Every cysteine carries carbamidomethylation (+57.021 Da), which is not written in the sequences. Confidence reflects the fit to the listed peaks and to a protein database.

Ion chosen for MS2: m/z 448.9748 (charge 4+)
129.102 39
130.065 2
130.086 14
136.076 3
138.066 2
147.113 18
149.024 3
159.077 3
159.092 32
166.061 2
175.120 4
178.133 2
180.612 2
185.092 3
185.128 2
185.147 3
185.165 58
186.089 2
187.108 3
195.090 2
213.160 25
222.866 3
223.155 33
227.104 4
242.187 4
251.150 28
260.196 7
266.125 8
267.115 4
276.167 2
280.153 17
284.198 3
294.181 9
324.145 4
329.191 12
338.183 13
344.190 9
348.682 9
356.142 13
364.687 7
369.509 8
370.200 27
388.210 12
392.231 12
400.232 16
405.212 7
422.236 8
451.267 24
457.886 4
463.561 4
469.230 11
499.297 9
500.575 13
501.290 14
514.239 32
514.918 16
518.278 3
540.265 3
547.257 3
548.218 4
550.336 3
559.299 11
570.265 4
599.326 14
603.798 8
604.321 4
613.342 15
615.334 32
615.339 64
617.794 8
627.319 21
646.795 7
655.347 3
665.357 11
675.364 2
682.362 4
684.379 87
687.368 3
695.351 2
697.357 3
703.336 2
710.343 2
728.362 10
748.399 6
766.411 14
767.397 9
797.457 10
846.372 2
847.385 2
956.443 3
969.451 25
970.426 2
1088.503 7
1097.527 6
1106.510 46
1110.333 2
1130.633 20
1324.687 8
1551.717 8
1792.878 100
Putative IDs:
1) HIHIWHGSEHHQFK: 99%
PTMs: none
Calculated mass: 1791.8706 Da
Error: -0.3 ppm
Intensity explained: 45%
Bonds covered: 10 of 13
Marked peaks:
ion	m/z
y1	147.113
y2	294.181
y3	422.236
y4	559.299
y4^2	280.153
y4^3	187.108
y5^2	348.682
y8	969.451
y9	1106.510
y9^3	369.509
y10^2	646.795
y11^2	703.336
y11^3	469.230
y12^3	514.918
b2	251.150
b3	388.210
b4	501.290
b5	687.368
b5^2	344.190
b9	1097.527
b10^2	617.794
b11^3	457.886
b12^3	500.575
y1-18	129.102
y1-17	130.086
y3-17	405.212
y9-18	1088.503
b3-18	370.200
b9-18^2	540.265
a2	223.155
prec	1792.878
W immonium	159.092

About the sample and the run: The analysed material came from Arabidopsis thaliana. The sample: strain: Col-0; material: root; treatment: biotin 150 µM, 1 h; extract: streptavidin pull-down of biotinylated proteins. Digest: trypsin. Analysis was carried out on Q Exactive HF. Note that fragments of known charge are reported as if singly charged.